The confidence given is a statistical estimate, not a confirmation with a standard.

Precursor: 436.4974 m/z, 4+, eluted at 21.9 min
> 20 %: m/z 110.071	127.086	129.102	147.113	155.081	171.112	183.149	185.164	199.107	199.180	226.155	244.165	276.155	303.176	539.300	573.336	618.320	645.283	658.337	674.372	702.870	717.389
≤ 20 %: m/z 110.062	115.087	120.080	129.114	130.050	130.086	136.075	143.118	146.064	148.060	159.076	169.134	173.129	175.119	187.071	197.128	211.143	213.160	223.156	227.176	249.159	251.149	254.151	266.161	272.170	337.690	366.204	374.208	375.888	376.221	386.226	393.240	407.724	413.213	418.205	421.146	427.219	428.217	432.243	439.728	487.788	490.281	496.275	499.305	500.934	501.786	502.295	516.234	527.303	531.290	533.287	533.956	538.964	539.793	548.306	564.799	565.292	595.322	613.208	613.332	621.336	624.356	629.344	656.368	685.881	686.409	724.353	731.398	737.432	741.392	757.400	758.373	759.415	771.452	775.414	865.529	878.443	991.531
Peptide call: KPLYLHLHQSLHKE, 0.99
Modified residues: none; Error: -1.3 ppm; Cleavages seen: 12 of 13; Protein: Axin interactor, dorsalization-associated protein (Aida, Q8C4Q6); Taxon: Mus musculus; Precursor neutral mass: 1741.960 Da; Order not shown by the fragments: S10-L11
Peak assignments:
y(1)	148.060
y(2)	276.155
y(3)	413.213
y(5)	613.332
y(6)	741.392
y(7)	878.443
y(7)²⁺	439.728
y(8)	991.531
y(8)²⁺	496.275
y(9)²⁺	564.799
y(10)²⁺	621.336
y(11)²⁺	702.870
y(12)²⁺	759.415
y(13)³⁺	538.964
b(2)	226.155
b(4)	502.295
b(7)	865.529
y(1)-H2O	130.050
y(5)-H2O	595.322
y(6)-NH3	724.353
prec-NH3⁴⁺	432.243
PLY internal	374.208
PLYLHL internal	737.432
H immonium	110.071
Y immonium	136.075
y(13)³⁺ M+1	539.300

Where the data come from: Organisms in this study: Homo sapiens and Mus musculus. Sample conditions: strain: C57BL/6; material: cerebellum; genotype: wild type; extract: whole tissue lysate (8 M urea); method: Orbitrap Exploris 480. For digestion, trypsin was used. Precursors were fragmented using HCD.